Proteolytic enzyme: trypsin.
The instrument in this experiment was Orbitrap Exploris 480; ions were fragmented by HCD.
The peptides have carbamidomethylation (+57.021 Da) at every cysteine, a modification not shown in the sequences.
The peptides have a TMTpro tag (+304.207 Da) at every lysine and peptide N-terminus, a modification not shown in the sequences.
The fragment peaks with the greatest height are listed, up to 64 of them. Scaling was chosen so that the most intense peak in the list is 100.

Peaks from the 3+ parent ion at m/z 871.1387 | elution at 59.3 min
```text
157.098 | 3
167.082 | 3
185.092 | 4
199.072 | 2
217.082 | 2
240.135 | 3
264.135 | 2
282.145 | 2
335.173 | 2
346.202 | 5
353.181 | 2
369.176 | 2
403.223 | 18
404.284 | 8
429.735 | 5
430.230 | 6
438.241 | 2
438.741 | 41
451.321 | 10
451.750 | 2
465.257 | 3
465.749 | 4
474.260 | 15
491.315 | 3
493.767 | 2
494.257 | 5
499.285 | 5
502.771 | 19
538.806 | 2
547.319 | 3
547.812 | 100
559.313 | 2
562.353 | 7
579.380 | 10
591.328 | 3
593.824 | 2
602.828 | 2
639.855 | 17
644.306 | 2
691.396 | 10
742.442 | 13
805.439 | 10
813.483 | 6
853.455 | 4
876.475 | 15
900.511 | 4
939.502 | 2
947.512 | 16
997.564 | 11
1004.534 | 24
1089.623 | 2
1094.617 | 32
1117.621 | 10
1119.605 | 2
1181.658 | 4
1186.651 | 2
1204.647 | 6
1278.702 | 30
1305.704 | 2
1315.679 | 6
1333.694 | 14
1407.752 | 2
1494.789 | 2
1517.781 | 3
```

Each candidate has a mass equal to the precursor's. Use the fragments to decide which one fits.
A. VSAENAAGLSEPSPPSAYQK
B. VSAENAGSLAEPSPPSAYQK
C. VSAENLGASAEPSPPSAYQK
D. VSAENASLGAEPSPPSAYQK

A (VSAENAAGLSEPSPPSAYQK). Matched b and y ions by option: 27 for A, 23 for B, 22 for C and 23 for D.

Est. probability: 0.99
Ions assigned:
157.098 → int PS-CO
167.082 → int PS-H2O
185.092 → int PS
199.072 → int SE-H2O
217.082 → int SE
264.135 → int PSP-H2O
282.145 → int PSP
353.181 → int PPSA
369.176 → int SPPS
404.284 → b1
451.321 → y1
491.315 → b2
499.285 → y6²⁺
538.806 → y7-H2O²⁺
547.812 → y7²⁺
562.353 → b3
579.380 → y2
591.328 → y8²⁺
639.855 → y9²⁺
644.306 → int PPSAYQ
691.396 → b4
742.442 → y3
805.439 → b5
813.483 → y4
876.475 → b6
900.511 → y5
947.512 → b7
997.564 → y6
1004.534 → b8
1089.623 → a9
1094.617 → y7
1117.621 → b9
1181.658 → y8
1186.651 → b10-H2O
1204.647 → b10
1278.702 → y9
1305.704 → a11
1315.679 → b11-H2O
1333.694 → b11
1407.752 → y10
1494.789 → y11
1517.781 → b13